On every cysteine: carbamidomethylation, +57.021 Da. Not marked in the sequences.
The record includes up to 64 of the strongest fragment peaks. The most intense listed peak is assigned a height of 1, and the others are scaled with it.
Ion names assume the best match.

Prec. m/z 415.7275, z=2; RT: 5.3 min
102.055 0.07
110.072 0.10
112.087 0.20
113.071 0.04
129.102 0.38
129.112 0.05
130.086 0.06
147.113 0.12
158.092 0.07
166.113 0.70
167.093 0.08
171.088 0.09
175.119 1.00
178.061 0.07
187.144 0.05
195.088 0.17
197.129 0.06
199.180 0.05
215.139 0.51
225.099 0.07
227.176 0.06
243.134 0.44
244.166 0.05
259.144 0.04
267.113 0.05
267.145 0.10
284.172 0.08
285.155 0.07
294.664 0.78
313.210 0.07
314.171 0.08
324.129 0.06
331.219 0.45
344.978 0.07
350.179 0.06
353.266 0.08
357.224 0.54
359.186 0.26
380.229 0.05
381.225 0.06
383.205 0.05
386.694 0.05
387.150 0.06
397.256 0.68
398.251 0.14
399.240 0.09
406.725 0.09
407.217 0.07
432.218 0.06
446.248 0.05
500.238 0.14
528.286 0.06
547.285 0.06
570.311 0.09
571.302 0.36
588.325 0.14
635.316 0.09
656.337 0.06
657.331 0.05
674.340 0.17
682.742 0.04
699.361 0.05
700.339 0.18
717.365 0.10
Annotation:
175.119: y1 +R
331.219: y2 +R
446.248: y3 +D
259.144: y4^2 +A
588.325: y5 +A
294.664: y5^2
717.365: y6 +E
359.186: y6^2
243.134: b2 +IE
314.171: b3 +A
500.238: b5 +AD
656.337: b6 +R
158.092: y1-NH3
313.210: y2-H2O
570.311: y5-H2O
699.361: y6-H2O
700.339: y6-NH3
350.179: y6-H2O^2
215.139: a2
406.725: parent-H2O^2
407.217: parent-NH3^2
387.150: internal EAAD
102.055: imm. E
112.087: imm. R-NH3
129.112: imm. R
Call: IEAADRR - very high, 99%
Modifications: none
Molecular formula: C33H59N13O12
Calculated monoisotopic mass: 829.4406 Da
Precursor error: -0.2 ppm
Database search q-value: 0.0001
Order not fixed by the main ion series: none

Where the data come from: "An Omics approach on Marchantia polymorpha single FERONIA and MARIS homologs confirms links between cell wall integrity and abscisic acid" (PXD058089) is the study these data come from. The sample comes from Marchantia polymorpha. The peptides result from digestion with trypsin. Acquired on Q Exactive Plus with HCD.